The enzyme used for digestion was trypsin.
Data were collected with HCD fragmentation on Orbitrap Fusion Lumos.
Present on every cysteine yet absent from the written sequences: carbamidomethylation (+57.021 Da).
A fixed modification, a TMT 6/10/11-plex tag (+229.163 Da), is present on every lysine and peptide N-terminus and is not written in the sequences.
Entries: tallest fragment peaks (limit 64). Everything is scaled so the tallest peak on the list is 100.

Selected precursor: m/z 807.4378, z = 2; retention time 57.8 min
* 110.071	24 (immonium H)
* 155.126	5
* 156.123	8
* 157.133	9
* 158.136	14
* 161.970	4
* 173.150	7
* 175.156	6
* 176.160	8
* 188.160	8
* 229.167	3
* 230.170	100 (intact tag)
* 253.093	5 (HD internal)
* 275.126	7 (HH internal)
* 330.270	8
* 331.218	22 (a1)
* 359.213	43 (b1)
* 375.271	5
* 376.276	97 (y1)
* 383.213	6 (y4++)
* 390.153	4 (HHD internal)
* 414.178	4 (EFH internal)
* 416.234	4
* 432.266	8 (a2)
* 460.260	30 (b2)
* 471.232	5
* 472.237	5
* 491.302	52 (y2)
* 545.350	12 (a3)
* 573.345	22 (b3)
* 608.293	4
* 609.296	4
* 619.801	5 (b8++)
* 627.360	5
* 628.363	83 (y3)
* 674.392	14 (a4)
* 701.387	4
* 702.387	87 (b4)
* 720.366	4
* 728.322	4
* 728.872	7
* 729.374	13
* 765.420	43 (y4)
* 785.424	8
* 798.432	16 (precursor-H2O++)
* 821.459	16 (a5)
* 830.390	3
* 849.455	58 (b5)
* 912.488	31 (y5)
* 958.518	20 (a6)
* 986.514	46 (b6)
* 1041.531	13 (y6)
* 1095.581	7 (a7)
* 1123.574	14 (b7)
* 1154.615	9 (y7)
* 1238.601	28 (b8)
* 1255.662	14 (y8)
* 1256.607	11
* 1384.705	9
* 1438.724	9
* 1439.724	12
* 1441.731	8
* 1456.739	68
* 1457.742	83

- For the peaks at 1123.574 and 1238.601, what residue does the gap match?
  The peaks are 115.027 apart, matching aspartate (D) with residue mass 115.027.

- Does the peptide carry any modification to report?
  No, there is none to report.

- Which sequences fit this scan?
  ETLEFHHDK
Estimated confidence: 99%
Alternative assignments: -

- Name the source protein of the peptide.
  Superoxide dismutase [Fe] (sodB, P18655), residues 22 to 30 (other genes whose proteins hold it: 1).

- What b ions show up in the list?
  b1, b2, b3, b4, b5, b6, b7 and b8.

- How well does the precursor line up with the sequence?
  The theoretical value, m/z 807.4380, yields a relative error of -0.3 ppm.

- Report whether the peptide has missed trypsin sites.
  It has none.